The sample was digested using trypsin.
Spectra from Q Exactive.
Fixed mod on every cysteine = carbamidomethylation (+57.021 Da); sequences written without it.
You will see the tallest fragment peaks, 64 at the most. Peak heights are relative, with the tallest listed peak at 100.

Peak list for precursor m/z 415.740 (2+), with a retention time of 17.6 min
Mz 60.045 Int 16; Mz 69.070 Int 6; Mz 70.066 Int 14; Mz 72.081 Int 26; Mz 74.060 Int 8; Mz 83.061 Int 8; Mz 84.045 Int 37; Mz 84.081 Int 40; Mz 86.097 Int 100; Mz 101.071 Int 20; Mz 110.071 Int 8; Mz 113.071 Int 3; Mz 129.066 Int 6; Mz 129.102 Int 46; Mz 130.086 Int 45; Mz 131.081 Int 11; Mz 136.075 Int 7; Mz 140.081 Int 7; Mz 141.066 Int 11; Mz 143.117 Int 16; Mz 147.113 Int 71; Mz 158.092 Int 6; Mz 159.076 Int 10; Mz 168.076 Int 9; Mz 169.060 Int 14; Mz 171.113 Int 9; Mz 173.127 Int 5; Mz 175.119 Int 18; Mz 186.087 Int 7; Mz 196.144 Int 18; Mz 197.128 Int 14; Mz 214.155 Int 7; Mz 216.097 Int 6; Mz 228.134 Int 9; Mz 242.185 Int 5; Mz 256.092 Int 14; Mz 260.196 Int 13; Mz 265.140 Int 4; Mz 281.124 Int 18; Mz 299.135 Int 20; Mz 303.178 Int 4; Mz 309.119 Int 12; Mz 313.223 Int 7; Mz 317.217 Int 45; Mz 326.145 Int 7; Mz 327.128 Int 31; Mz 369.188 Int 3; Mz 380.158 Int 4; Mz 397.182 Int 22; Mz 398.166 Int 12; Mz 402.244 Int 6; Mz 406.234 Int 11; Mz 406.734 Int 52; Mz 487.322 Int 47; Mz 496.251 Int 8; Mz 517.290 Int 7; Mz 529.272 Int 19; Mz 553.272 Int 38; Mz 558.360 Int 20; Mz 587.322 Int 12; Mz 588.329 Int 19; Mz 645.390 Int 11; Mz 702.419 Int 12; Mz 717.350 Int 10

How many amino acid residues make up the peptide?
Number of residues: 9.

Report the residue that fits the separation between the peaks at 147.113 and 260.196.
The spacing comes out at 113.083. That corresponds to leucine or isoleucine (L/I), residue mass 113.084.

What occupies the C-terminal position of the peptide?
Lysine (K).

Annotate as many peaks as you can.
147.113,y1
260.196,y2
317.217,y3
487.322,y5
558.360,y6
645.390,y7
702.419,y8
186.087,b2
129.102,y1-H2O
130.086,y1-NH3
242.185,y2-H2O
168.076,b2-H2O
169.060,b2-NH3
256.092,b3-NH3
326.145,b4-H2O
327.128,b4-NH3
397.182,b5-H2O
398.166,b5-NH3
496.251,b6-H2O
553.272,b7-H2O
101.071,a1
158.092,a2
406.734,precursor-H2O 2+
131.081,internal SA-CO
141.066,internal SA-H2O
143.117,internal AV-CO
159.076,internal SA
171.113,internal AV
216.097,internal GSA
228.134,internal AVG
60.045,imm. S
72.081,imm. V
84.045,imm. Q-NH3
84.081,imm. K-NH3
86.097,imm. L/I

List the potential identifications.
QGSAAVGIK (99%)